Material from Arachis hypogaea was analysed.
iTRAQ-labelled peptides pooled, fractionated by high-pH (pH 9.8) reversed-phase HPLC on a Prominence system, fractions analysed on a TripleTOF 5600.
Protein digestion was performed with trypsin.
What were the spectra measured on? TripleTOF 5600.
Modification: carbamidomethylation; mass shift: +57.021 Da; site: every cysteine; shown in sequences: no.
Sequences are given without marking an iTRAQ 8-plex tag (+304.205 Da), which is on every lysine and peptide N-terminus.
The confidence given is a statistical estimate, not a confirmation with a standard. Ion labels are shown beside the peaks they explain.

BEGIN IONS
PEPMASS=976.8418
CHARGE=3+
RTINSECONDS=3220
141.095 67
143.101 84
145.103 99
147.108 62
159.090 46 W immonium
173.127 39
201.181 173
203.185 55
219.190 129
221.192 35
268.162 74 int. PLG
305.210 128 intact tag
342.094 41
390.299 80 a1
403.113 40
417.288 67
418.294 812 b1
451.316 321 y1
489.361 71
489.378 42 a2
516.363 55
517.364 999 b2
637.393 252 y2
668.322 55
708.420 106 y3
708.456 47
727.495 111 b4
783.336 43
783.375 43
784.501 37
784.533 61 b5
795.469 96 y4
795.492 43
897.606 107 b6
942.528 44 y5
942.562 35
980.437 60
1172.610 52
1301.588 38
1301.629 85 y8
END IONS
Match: LVPLGLGDDDQSIEDDFSAWK
Confidence: 99%
Other contenders: none close
PTMs: only the fixed ones
Formula: C117[13C]14H202N30[15N]2O43
Monoisotopic mass: 2927.5014 Da
Precursor error: +0.7 ppm
Cleavages seen: 11 of 20
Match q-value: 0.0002
Measured neutral mass: 2927.504 Da
Order not shown by the fragments: P3-L4, G7-I13, E14-D16